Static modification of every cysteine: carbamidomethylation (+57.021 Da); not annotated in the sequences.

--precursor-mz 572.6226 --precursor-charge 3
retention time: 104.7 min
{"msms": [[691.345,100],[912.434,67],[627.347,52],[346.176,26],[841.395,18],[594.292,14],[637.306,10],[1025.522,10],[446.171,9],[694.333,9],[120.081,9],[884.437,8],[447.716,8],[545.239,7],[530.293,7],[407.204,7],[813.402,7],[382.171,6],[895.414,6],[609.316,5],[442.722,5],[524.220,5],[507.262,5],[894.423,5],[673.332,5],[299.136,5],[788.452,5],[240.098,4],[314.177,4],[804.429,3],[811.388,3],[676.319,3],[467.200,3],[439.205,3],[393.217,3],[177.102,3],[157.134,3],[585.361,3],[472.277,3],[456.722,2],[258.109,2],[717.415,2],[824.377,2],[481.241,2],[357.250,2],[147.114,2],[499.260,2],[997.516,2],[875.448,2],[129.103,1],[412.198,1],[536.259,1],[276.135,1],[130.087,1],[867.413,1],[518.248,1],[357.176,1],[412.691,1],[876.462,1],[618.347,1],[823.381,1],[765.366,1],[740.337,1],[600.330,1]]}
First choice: TGGNHGIGFAIPSNM[Oxidation]VK [secure, 99%]
Modified residues: oxidation on M15; Mass error: -0.1 ppm; Bond coverage: 11 of 16; Neutral mass: 1714.846 Da; Order not shown by the fragments: T1-H5, M15-V16
Ions assigned: Imm-F (120.081), y1-H2O (129.103), y1-NH3 (130.087), y1 (147.114), internal-GFA (276.135), internal-PSN (299.136), y6-CH4SO^2 (314.177), y6^2 (346.176), y3 (393.217), b9-H2O^2 (412.198), b9-NH3^2 (412.691), a5 (439.205), internal-PSNM[Oxidation] (446.171), b10-H2O^2 (447.716), b10^2 (456.722), b5 (467.200), y4 (507.262), b6 (524.220), y5-CH4SO (530.293), internal-PSNM[Oxidation]V (545.239), y5 (594.292), y6-CH4SO (627.347), b7 (637.306), y6-H2O (673.332), b8-H2O (676.319), y6 (691.345), b8 (694.333), y7 (804.429), a9 (813.402), b9-H2O (823.381), b9-NH3 (824.377), b9 (841.395), a10 (884.437), b10-H2O (894.423), b10-NH3 (895.414), b10 (912.434), a11 (997.516), b11 (1025.522)

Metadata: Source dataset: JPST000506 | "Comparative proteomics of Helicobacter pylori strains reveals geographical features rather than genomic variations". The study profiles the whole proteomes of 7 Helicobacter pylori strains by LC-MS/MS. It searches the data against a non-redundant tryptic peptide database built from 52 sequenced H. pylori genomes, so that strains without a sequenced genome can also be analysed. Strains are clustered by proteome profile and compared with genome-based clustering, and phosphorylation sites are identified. Recorded for this sample: organism: Helicobacter pylori. Digestion protease: trypsin.